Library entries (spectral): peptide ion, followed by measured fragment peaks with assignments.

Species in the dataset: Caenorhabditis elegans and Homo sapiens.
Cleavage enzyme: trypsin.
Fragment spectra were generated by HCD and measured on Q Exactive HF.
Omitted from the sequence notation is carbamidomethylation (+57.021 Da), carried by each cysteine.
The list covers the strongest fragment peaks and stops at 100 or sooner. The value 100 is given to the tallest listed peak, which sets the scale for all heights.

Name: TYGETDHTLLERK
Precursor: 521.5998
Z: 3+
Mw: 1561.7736
mz: [110.072, 120.081, 128.071, 128.081, 129.066, 129.103, 130.087, 131.094, 136.076, 141.066, 141.103, 143.081, 147.113, 155.081, 157.134, 158.092, 159.076, 167.055, 169.097, 169.134, 173.128, 175.119, 181.097, 183.112, 185.092, 185.128, 186.124, 187.072, 187.109, 187.144, 192.101, 193.097, 195.113, 197.128, 199.107, 199.180, 201.123, 204.135, 207.113, 208.109, 209.090, 213.087, 215.139, 218.151, 219.150, 225.123, 226.119, 227.175, 228.133, 229.118, 233.132, 237.124, 240.098, 244.165, 248.161, 253.093, 256.128, 258.145, 260.196, 261.124, 261.155, 262.122, 268.165, 294.181, 295.184, 299.060, 301.059, 371.691, 374.203, 375.209, 390.214, 393.221, 408.223, 439.763, 443.223, 448.768, 460.249, 484.745, 485.253, 493.317, 503.293, 504.281, 506.279, 512.205, 545.339, 547.801, 556.806, 575.272, 576.787, 585.789, 640.833, 649.843, 658.425, 731.366, 759.479, 774.374, 826.405, 845.413, 858.385, 968.479]
intensity: [36, 29, 6, 7, 10, 56, 30, 6, 50, 7, 14, 6, 63, 8, 18, 6, 11, 8, 11, 18, 9, 38, 7, 8, 8, 12, 6, 16, 6, 7, 8, 11, 12, 13, 7, 12, 29, 12, 7, 9, 6, 6, 7, 6, 6, 7, 6, 13, 6, 20, 11, 100, 6, 11, 18, 6, 8, 10, 10, 14, 6, 16, 6, 39, 42, 6, 10, 6, 6, 16, 6, 6, 27, 10, 6, 11, 8, 18, 8, 21, 17, 17, 6, 6, 9, 6, 10, 6, 7, 13, 11, 32, 11, 6, 15, 14, 8, 8, 6, 18]
label: ["imm(H)", null, null, null, null, "y1-H2O", "y1-NH3", null, "imm(Y)", null, null, null, "y1", null, null, null, null, null, null, null, null, null, null, null, null, null, null, null, null, null, null, null, null, null, null, null, null, null, null, null, null, null, null, null, null, null, null, null, null, null, null, "a2", null, null, null, null, null, null, null, null, null, null, null, null, null, null, null, null, null, null, null, null, null, "y7-H2O^2", null, "y7^2", null, null, null, null, null, null, "y8^2", null, "y4", "y9-H2O^2", "y9^2", null, null, null, "y11-H2O^2", "y11^2", "y5", "y12^2", "y6", null, null, null, null, null]
Est. probability: 0.99

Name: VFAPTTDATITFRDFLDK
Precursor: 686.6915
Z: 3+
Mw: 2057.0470
mz: [147.113, 157.097, 169.097, 171.113, 175.107, 181.097, 184.073, 185.092, 191.117, 197.128, 199.108, 200.139, 201.123, 203.103, 215.139, 217.082, 219.111, 219.149, 223.155, 226.118, 243.134, 244.129, 247.144, 251.150, 252.133, 262.140, 270.111, 270.145, 282.145, 288.117, 300.118, 300.153, 302.709, 318.131, 318.181, 371.155, 375.224, 389.165, 397.172, 410.203, 415.183, 450.201, 458.228, 468.208, 486.222, 522.291, 568.955, 569.262, 577.810, 580.964, 587.266, 610.299, 628.343, 637.327, 663.859, 682.341, 699.359, 721.371, 762.884, 763.379, 771.894, 793.414, 794.393, 797.884, 800.406, 804.394, 813.410, 822.419, 827.412, 853.434, 861.934, 870.945, 895.422, 906.465, 913.432, 940.488, 1008.522, 1023.525, 1024.510, 1041.540, 1063.562, 1109.562, 1121.585, 1127.563, 1154.616, 1180.602, 1219.579, 1238.639, 1255.669, 1290.603, 1295.629, 1326.703, 1396.673, 1441.733, 1451.744, 1479.739, 1497.703, 1542.778, 1594.752, 1643.833]
intensity: [17, 2, 10, 19, 3, 9, 2, 4, 4, 2, 16, 2, 2, 3, 3, 4, 2, 100, 9, 4, 2, 2, 74, 3, 2, 22, 3, 4, 10, 7, 4, 2, 2, 4, 8, 4, 6, 4, 4, 2, 13, 2, 2, 4, 8, 8, 3, 7, 2, 12, 3, 2, 6, 2, 10, 2, 2, 8, 2, 2, 23, 3, 2, 3, 2, 2, 4, 20, 4, 2, 3, 26, 6, 11, 3, 7, 6, 2, 2, 22, 2, 3, 7, 2, 13, 5, 3, 2, 15, 2, 3, 12, 4, 10, 2, 3, 3, 9, 2, 7]
label: ["y1", null, "internal AP", "internal PT-CO", "internal TT-CO", "internal PT-H2O", null, "internal TT-H2O", "internal FA-CO", "internal TI-H2O", "internal PT", null, null, "internal TT", "internal TI", "internal TD", "internal FA", "a2", null, null, null, "y2-H2O", "b2", null, "internal APT-H2O", "y2", "internal TDA-H2O", "internal APT", "internal PTT-H2O", "internal TDA", "internal TTD-H2O", "internal PTT", null, "internal TTD", "b3", null, "y3", "internal TTDA", null, null, "internal PTTD", null, null, null, "internal PTTDA", "y4", null, null, "y9^2", "y15^3", "internal PTTDAT", null, "y10^2", "y5", "y11^2", null, null, "y12^2", "y13-H2O^2", "y13-NH3^2", "y13^2", "y6", null, null, null, null, "y14-H2O^2", "y14^2", null, null, "y15-H2O^2", "y15^2", null, "y16^2", null, "y7", null, "y8-H2O", "y8-NH3", "y8", null, null, null, null, "y9", null, null, "y10-NH3", "y10", null, null, "y11", null, "y12", null, null, null, "y13", null, "y14"]
Est. probability: 0.99

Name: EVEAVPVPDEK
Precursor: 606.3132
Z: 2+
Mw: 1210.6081
mz: [84.045, 84.081, 86.097, 87.056, 100.076, 101.071, 102.056, 110.072, 115.087, 119.082, 120.081, 127.051, 127.087, 129.066, 129.103, 130.087, 136.076, 141.102, 143.082, 143.118, 147.113, 152.071, 154.050, 155.082, 157.134, 159.077, 169.098, 169.133, 171.077, 171.113, 173.056, 173.092, 173.129, 175.119, 176.107, 183.077, 183.113, 185.092, 185.129, 186.088, 186.124, 187.108, 197.128, 198.087, 199.071, 199.108, 199.180, 200.140, 201.088, 201.123, 207.113, 211.108, 212.103, 213.088, 215.139, 216.098, 221.128, 226.119, 226.156, 229.118, 230.116, 233.166, 235.075, 240.135, 242.150, 244.093, 244.166, 249.124, 249.160, 254.150, 258.144, 264.098, 276.156, 282.145, 300.156, 312.154, 340.151, 342.130, 342.681, 357.187, 358.160, 359.202, 373.182, 391.182, 409.210, 411.188, 429.197, 470.224, 488.236, 510.258, 587.303, 684.357, 714.373, 715.391, 783.424, 854.458, 901.463, 963.364, 983.505, 1027.364]
intensity: [11, 24, 51, 6, 5, 10, 25, 28, 5, 4, 31, 6, 3, 8, 33, 20, 32, 5, 7, 11, 36, 4, 3, 5, 20, 7, 7, 11, 5, 7, 6, 5, 7, 21, 5, 6, 25, 6, 5, 7, 5, 6, 12, 6, 4, 4, 4, 4, 29, 53, 4, 26, 4, 8, 4, 7, 4, 4, 4, 22, 4, 4, 4, 10, 4, 5, 29, 4, 4, 5, 13, 4, 25, 3, 8, 6, 39, 14, 3, 10, 11, 8, 5, 5, 4, 20, 13, 8, 100, 4, 4, 47, 4, 7, 5, 5, 5, 9, 5, 4]
label: ["imm(E-H2O)", "imm(K-NH3)", null, null, null, null, "a1", null, null, null, null, null, null, null, "y1-H2O", "y1-NH3", null, null, null, "internal AV-CO", "y1", null, null, null, null, null, null, "internal VP-CO", null, "internal AV", null, "internal EA-CO", null, null, null, "internal EA-H2O", null, "internal PD-CO", null, null, null, null, "internal VP", null, null, null, null, null, "internal EA", "a2", null, "b2-H2O", null, "internal PD", null, null, null, null, null, "b2", null, null, null, null, null, null, null, null, null, null, "y2-H2O", null, "y2", "internal VEA-H2O", "internal VEA", "internal VPD", "b3-H2O", "internal PDE", "y6^2", null, "b3", null, null, "y3", "internal PVPD", "b4-H2O", "b4", "y4-H2O", "y4", "b5-H2O", "y5", "y6", null, null, "y7", "y8", null, null, "y9", null]
Est. probability: 0.99